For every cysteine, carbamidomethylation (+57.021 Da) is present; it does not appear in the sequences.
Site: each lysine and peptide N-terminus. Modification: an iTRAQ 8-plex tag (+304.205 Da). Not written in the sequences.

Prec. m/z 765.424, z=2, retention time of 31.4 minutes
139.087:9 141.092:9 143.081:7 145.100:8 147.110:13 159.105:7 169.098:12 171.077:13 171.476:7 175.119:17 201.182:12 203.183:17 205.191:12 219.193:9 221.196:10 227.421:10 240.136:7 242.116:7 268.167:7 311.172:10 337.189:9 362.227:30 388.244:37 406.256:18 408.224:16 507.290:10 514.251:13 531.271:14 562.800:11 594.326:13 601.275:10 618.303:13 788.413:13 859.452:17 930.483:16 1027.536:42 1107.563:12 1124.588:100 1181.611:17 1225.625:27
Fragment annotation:
175.119: y1 +R
531.271: y4 +PMQ
618.303: y5 +S
788.413: y7 +AV
859.452: y8 +A
930.483: y9 +A
1027.536: y10 +P
1124.588: y11 +P
562.800: y11(2+)
406.256: b1 +T
601.275: y5-17
1107.563: y11-17
143.081: int(AA)
169.098: int(PA)
240.136: int(PAA)
311.172: int(PAAA)
337.189: int(PPAA)
408.224: int(PPAAA)
507.290: int(PPAAAV)
Shortlist:
#1 TPPAAAVSPMQR | 0.99
Modified residues: only the fixed ones | Formula: C59[13C]7H112N19[15N]O19S | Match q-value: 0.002 | Neutral mass: 1528.833 Da

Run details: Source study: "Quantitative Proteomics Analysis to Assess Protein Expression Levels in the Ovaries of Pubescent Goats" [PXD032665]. Species: Capra hircus. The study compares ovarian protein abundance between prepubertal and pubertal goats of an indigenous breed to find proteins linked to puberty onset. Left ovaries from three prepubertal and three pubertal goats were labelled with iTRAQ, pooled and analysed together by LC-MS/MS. Experimental condition: strain: Anhui white goat; material: ovary; itraq mix: prepubertal and pubertal ovaries. Proteolytic enzyme: trypsin. MS used: Q Exactive HF.